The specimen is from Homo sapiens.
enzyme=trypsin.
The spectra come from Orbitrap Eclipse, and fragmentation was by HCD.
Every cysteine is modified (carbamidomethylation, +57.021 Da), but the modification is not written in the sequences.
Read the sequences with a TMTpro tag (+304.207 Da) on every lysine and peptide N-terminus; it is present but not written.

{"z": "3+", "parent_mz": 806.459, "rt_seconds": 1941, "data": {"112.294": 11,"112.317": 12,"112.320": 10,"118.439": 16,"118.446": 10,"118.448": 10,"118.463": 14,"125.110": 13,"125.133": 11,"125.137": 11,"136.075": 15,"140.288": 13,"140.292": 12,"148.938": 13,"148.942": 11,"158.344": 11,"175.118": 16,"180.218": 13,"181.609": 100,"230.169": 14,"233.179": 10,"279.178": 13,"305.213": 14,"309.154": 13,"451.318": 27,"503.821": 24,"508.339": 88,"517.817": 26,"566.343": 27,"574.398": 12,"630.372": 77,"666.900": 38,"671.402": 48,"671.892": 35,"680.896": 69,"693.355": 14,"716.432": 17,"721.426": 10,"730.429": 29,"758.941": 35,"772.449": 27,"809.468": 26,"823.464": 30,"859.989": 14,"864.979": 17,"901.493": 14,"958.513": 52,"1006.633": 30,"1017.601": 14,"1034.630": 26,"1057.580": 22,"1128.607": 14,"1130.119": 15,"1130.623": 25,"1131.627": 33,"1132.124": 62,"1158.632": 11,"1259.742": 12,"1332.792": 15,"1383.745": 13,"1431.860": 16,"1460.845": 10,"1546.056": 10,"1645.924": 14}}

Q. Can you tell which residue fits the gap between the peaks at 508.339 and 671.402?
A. The gap is 163.063, which matches tyrosine (Y), residue mass 163.063.

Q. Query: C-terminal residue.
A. Lysine (K)

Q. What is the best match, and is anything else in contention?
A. {"LRPLSYPQTVGETYGK": 0.99}

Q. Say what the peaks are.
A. 451.32 [y(1)]; 508.34 [y(2)]; 671.40 [y(3)]; 772.45 [y(4)]; 901.49 [y(5)]; 958.51 [y(6)]; 1057.58 [y(7)]; 1158.63 [y(8)]; 1383.75 [y(10)]; 574.40 [b(2)]; 1034.63 [b(6)]; 517.82 [b(6)^2]; 566.34 [b(7)^2]; 1259.74 [b(8)]; 630.37 [b(8)^2]; 680.90 [b(9)^2]; 730.43 [b(10)^2]; 758.94 [b(11)^2]; 1645.92 [b(12)]; 823.46 [b(12)^2]; 1017.60 [b(6)-NH3]; 671.89 [b(9)-H2O^2]; 721.43 [b(10)-H2O^2]; 864.98 [b(13)-H2O^2]; 1006.63 [a(6)]; 136.08 [immonium Y]; 305.21 [whole tag]

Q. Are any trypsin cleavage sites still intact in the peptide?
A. There are none.

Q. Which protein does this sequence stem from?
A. Isoform B of Ras-related C3 botulinum toxin substrate 1 (RAC1, P63000-2), residues 67 to 82.

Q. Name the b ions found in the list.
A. b2, b6, b7, b8, b9, b10, b11 and b12.